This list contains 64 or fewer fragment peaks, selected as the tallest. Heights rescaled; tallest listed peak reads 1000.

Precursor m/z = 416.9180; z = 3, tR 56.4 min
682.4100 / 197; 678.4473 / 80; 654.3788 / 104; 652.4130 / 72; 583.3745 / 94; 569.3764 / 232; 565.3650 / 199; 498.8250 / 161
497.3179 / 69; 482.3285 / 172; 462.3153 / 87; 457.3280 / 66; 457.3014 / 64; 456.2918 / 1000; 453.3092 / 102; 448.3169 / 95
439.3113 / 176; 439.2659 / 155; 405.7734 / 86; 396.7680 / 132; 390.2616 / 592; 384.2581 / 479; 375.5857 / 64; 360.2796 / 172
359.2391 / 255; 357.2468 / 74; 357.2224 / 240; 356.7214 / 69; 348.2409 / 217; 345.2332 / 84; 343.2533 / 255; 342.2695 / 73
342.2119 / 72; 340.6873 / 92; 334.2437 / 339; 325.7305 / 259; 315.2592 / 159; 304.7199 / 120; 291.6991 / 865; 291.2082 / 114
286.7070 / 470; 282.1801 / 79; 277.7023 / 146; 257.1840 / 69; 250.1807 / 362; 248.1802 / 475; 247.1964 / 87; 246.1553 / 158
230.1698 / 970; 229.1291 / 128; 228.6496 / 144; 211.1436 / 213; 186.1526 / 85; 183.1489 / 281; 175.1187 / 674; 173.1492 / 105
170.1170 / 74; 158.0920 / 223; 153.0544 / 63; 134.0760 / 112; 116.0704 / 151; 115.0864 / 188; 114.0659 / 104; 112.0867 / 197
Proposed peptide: (tmt)-IRT(ph)LPLAR
Probability correct: 99%
Competing matches: none found
Modified residues: a TMT 6/10/11-plex tag on the N-terminus and phosphorylation on T3
Monoisotopic mass: 1247.7318 Da
Precursor mass error: +0.3 ppm
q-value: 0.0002
Source protein: DENN domain-containing protein 1A (DENND1A, Q8TEH3)
Species: Homo sapiens
Identified fragments: y4 456.2918, tag ion 230.1698, b3-H3PO4++ 291.6991, y1 175.1187, precursor-H3PO4+++ 384.2581, b2++ 250.1807, internal LP-CO 183.1489, y3 359.2391, b1 343.2533, y5 569.3764, y1-NH3 158.0920, b4-H3PO4++ 348.2409, internal LP 211.1436, Imm-R-NH3 112.0867, b2-NH3 482.3285, a1 315.2592, y2 246.1553, y4-NH3 439.2659, y4++ 228.6496, b5-H3PO4++ 396.7680, y2-NH3 229.1291, b6-H3PO4++ 453.3092, b3++ 340.6873, internal PLA 282.1801, y3-NH3 342.2119, y6-H3PO4 652.4130

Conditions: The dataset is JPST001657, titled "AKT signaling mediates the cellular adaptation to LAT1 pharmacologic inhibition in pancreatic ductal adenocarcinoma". The sample under study is from Homo sapiens. The study asks how pancreatic cancer cells adapt to pharmacologic inhibition of the amino acid transporter LAT1. MIA PaCa-2 cells were treated with the LAT1 inhibitor JPH203, and a second experiment combined it with the AKT inhibitor MK-2206. Each experiment is one TMT-multiplexed set: the phosphoproteomics set was enriched by IMAC and run as several fractions, and the combination set was run as two runs. The peptides come from proteins digested with trypsin. Measurements were performed with Q Exactive as the instrument.